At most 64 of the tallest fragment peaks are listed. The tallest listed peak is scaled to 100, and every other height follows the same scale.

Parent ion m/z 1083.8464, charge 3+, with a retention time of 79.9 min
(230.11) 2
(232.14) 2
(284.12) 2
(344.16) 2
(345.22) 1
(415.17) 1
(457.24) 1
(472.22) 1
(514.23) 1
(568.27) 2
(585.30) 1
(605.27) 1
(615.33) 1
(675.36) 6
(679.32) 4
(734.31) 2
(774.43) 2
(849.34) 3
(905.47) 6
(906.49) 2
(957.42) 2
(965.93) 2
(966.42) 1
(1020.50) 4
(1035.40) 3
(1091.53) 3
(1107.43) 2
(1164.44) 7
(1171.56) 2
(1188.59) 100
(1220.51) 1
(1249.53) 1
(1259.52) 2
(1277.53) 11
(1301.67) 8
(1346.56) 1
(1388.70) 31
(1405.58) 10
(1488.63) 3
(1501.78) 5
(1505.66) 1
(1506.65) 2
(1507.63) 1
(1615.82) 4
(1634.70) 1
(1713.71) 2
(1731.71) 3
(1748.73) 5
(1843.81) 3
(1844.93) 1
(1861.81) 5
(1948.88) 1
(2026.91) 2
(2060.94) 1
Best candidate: GPPTHDEN[+0.9840]GEEIQTQNISIPADMVGC[+57.0215]IIGR (0.99)
Monoisotopic mass: 3248.5078 Da
Bonds covered: 20 of 29
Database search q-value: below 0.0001
Residues whose order the peaks leave open: G1-D6, G9-E10, G25-I27, G29-R30
Fragment assignments: 1188.59 = y11, 1388.70 = y13, 1277.53 = b12, 1405.58 = b13, 1301.67 = y12, 1164.44 = b11, 675.36 = y6, 905.47 = y8, 1861.81 = b17, 1748.73 = b16, 1501.78 = y14, 1615.82 = y15, 1020.50 = y9, 1731.71 = b16-NH3, 849.34 = b8, 1843.81 = b17-H2O, 1488.63 = b14-H2O, 1091.53 = y10, 1035.40 = b10, 734.31 = b7, 230.11 = internal QT, 774.43 = y7, 344.16 = internal TQN, 232.14 = y2, 1506.65 = b14, 284.12 = internal PAD, 1259.52 = b12-H2O, 965.93 = b18-H2O++, 1171.56 = y11-NH3, 966.42 = b18-NH3++, 345.22 = y3, 1844.93 = y17, 472.22 = internal QTQN, 415.17 = internal PADM, 457.24 = internal TQNI, 1634.70 = b15, 1249.53 = a12, 605.27 = b6, 514.23 = internal PADMV

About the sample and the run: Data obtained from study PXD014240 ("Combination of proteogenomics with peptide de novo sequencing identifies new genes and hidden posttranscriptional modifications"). This sample is of Sordaria macrospora origin. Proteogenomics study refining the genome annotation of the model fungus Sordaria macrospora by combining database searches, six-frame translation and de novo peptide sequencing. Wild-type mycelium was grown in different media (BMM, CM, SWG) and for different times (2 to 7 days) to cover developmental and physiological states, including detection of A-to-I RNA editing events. The protein sample was treated with trypsin for digestion.